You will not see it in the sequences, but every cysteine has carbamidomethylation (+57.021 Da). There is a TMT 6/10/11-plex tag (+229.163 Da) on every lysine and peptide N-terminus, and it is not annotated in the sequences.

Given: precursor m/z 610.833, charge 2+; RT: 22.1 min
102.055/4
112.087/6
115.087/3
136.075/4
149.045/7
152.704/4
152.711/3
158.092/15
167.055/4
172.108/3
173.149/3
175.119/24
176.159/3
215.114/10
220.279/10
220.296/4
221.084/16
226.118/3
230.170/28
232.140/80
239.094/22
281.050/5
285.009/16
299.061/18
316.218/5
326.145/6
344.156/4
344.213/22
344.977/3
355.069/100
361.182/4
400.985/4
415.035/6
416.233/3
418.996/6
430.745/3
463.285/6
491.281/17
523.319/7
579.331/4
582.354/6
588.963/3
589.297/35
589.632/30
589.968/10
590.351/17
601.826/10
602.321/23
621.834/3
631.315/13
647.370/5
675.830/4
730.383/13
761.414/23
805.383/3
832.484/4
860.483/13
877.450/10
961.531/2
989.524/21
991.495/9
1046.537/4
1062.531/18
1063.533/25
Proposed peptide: NFVGNVEGR [99%]
Elemental formula: C50[13C]4H86N15[15N]O16
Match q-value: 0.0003
Peptide ends: one end was not made by the enzyme
Peaks accounted for: 102.06 is immonium E | 112.09 is immonium R-NH3 | 158.09 is y1-NH3 | 175.12 is y1 | 215.11 is y2-NH3 | 230.17 is cleaved tag | 232.14 is y2 | 316.22 is a1 | 344.16 is y3-NH3 | 344.21 is b1 | 361.18 is y3 | 463.29 is a2 | 491.28 is b2 | 590.35 is b3 | 601.83 is precursor-H2O 2+ | 602.32 is precursor-NH3 2+ | 631.32 is y6 | 647.37 is b4 | 730.38 is y7 | 761.41 is b5 | 832.48 is a6 | 860.48 is b6 | 877.45 is y8 | 961.53 is a7 | 989.52 is b7 | 1046.54 is b8

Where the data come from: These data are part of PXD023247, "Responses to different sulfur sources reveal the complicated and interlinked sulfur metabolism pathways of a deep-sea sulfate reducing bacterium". The origin of the sample is Oceanidesulfovibrio marinus. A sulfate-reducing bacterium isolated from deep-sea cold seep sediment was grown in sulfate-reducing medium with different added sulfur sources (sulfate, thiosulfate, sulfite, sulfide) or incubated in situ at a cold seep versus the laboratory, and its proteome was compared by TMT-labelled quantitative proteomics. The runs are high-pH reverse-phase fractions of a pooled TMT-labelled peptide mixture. Sample details: run type: fraction series; strain: CS1; material: cells. The proteins underwent trypsin digestion. Spectra were acquired by HCD fragmentation; the instrument was Q Exactive Plus.